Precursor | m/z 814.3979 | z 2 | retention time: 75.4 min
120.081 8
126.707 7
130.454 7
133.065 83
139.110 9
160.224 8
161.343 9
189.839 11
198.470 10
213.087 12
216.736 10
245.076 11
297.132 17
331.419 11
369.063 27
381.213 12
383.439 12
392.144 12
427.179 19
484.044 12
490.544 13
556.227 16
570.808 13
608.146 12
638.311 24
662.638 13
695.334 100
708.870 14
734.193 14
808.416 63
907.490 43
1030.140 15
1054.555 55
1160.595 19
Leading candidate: ESLDEFVIGQEYAK - high
Mods: none
Calculated monoisotopic mass: 1626.7777 Da
Precursor mass error: +2.2 ppm
Explained intensity: 50%
Bonds covered: 6 of 13
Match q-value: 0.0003
From protein: ATP-dependent Clp protease ATP-binding subunit ClpX (clpX, A0A2K8UB17)
Location: 73-86
Species: Candidatus Thiodictyon
Measured neutral mass: 1626.781 Da
Residues whose order the peaks leave open: E1-E5, Q10-E11, Y12-K14
Identified fragments:
120.081  immonium F
245.076  internal DE
381.213  y3
392.144  internal DEF
427.179  b4-H2O
556.227  b5-H2O
638.311  y5
695.334  y6
808.416  y7
907.490  y8
1054.555  y9

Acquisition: The sample originates from Candidatus Thiodictyon syntrophicum str. Cad16. Enzyme: trypsin. Measured on Q Exactive (HCD).